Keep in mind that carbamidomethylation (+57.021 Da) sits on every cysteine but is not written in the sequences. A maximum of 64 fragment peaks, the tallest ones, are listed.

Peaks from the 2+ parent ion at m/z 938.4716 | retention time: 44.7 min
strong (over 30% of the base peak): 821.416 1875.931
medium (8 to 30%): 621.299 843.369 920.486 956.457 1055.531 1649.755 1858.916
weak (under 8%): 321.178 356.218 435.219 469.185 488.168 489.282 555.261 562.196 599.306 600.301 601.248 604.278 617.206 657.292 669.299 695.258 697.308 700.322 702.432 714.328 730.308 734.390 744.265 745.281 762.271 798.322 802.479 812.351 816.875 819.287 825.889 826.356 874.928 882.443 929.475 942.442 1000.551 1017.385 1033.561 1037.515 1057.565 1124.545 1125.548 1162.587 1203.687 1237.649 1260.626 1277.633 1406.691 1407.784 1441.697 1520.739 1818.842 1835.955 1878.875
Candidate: IIENEDEIVSIWNSSK 99%
Modified residues: none
Formula: C82H130N20O30
Precursor mass error: +1.3 ppm
Cleavages seen: 12 of 15
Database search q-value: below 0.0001
Source protein: 2-succinyl-5-enolpyruvyl-6-hydroxy-3-cyclohexene-1-carboxylate synthase (menD, A5FG67)
Location: 194-209
Ion assignments:
1875.931,precursor+
821.416,y7+
621.299,y5+
920.486,y8+
1055.531,b9+
956.457,b8+
843.369,b7+
1649.755,y14+
599.306,b5+
734.390,y6+
1033.561,y9+
435.219,y4+
1277.633,y11+
714.328,b6+
929.475,precursor-H2O++
321.178,y3+
1406.691,y12+
826.356,b7-NH3+
1162.587,y10+
356.218,b3+
1125.548,b10-NH3+
1124.545,b10-H2O+
1237.649,b11-H2O+
1260.626,y11-NH3+
697.308,b6-NH3+
1520.739,y13+
604.278,y5-NH3+
1441.697,b12+
1037.515,b9-H2O+
816.875,y14-NH3++

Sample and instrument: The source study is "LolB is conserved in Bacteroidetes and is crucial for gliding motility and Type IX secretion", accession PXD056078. Organism of origin: Flavobacterium johnsoniae. Enzyme used for proteolysis: trypsin. The mass spectrometer used for acquisition was timsTOF Pro.